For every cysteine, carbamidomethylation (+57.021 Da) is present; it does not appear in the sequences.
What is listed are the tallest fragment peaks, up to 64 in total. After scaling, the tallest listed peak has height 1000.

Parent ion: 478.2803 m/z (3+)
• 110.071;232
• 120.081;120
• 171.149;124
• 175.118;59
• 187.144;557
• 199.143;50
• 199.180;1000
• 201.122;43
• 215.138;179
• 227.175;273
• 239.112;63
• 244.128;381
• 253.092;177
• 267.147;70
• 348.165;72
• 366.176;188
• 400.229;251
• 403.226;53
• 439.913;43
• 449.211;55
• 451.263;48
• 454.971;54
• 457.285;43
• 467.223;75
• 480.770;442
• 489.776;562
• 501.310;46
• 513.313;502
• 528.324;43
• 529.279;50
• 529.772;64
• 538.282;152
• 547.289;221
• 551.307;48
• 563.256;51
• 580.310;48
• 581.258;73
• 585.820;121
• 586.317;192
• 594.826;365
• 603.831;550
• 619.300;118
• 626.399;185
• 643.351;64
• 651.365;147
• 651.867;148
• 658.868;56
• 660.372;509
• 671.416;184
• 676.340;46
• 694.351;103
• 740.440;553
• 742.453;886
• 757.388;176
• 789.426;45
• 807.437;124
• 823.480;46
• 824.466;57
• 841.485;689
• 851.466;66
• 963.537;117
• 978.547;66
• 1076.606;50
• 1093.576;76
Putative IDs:
#1 LLLN(deam)HTNILRPQ: 99%
PTMs: deamidation on N4; Chemical formula: C64H109N19O18; Monoisotopic mass: 1431.8198 Da; Bond coverage: 10 of 11; Organism: Homo sapiens; Order taken from the database: P11-Q12
Explained peaks:
• 110.071;232 imm. H
• 120.081;120 unassigned
• 171.149;124 unassigned
• 175.118;59 unassigned
• 187.144;557 unassigned
• 199.143;50 unassigned
• 199.180;1000 a2
• 201.122;43 unassigned
• 215.138;179 unassigned
• 227.175;273 b2
• 239.112;63 HT internal
• 244.128;381 y2
• 253.092;177 N(deam)H internal
• 267.147;70 unassigned
• 348.165;72 unassigned
• 366.176;188 LN(deam)H internal
• 400.229;251 y3
• 403.226;53 unassigned
• 439.913;43 unassigned
• 449.211;55 unassigned
• 451.263;48 unassigned
• 454.971;54 unassigned
• 457.285;43 unassigned
• 467.223;75 LN(deam)HT internal
• 480.770;442 y8-H2O 2+
• 489.776;562 y8 2+
• 501.310;46 unassigned
• 513.313;502 y4
• 528.324;43 unassigned
• 529.279;50 unassigned
• 529.772;64 unassigned
• 538.282;152 y9-H2O 2+
• 547.289;221 y9 2+
• 551.307;48 unassigned
• 563.256;51 unassigned
• 580.310;48 unassigned
• 581.258;73 unassigned
• 585.820;121 unassigned
• 586.317;192 unassigned
• 594.826;365 y10-H2O 2+
• 603.831;550 y10 2+
• 619.300;118 unassigned
• 626.399;185 y5
• 643.351;64 unassigned
• 651.365;147 y11-H2O 2+
• 651.867;148 y11-H2O 2+ isotope
• 658.868;56 unassigned
• 660.372;509 y11 2+
• 671.416;184 unassigned
• 676.340;46 unassigned
• 694.351;103 unassigned
• 740.440;553 y6
• 742.453;886 unassigned
• 757.388;176 unassigned
• 789.426;45 b7-H2O
• 807.437;124 b7
• 823.480;46 y7-H2O
• 824.466;57 y7-NH3
• 841.485;689 y7
• 851.466;66 unassigned
• 963.537;117 unassigned
• 978.547;66 y8
• 1076.606;50 unassigned
• 1093.576;76 y9

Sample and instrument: In terms of species, the sample is from Homo sapiens. Peptides were fragmented with HCD.